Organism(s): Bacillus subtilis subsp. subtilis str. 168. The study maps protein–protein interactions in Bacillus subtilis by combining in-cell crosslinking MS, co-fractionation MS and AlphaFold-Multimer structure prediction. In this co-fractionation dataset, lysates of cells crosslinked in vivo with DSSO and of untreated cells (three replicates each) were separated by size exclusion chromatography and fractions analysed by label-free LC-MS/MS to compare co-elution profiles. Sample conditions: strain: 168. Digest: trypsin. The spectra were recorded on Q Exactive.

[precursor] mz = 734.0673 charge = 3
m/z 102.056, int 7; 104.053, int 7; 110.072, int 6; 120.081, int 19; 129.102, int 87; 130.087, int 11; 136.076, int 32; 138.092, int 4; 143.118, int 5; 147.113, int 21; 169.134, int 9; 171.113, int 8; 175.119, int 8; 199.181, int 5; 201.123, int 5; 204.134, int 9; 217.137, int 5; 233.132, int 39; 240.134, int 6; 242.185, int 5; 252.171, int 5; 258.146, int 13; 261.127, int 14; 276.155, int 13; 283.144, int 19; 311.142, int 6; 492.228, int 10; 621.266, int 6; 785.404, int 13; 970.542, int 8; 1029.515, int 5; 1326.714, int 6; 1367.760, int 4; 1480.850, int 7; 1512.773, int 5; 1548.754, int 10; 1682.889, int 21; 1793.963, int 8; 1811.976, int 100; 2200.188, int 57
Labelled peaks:
y1 +K	147.113
y2 +E	276.155
y4 +SE	492.228
y5 +E	621.266
y5 2+	311.142
y16	1811.976
y17 2+ +K	970.542
b2 +M[+15.9949]L	261.127
b12	1367.760
b13 +L	1480.850
y1-H2O	129.102
y1-NH3	130.087
y2-H2O	258.146
y16-H2O	1793.963
a2	233.132
prec	2200.188
internal LG-CO	143.118
internal LG	171.113
internal LK	242.185
immonium E	102.056
immonium M	104.053
Candidate peptides:
* M[+15.9949]LKPLGDRVVIELVESEEK	90%
Modified residues: oxidation on M1 | Formula: C96H166N24O32S | Calculated mass: 2199.1821 Da | Precursor error: -0.9 ppm | Intensity explained: 70% | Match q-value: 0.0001 | Species: Bacillus subtilis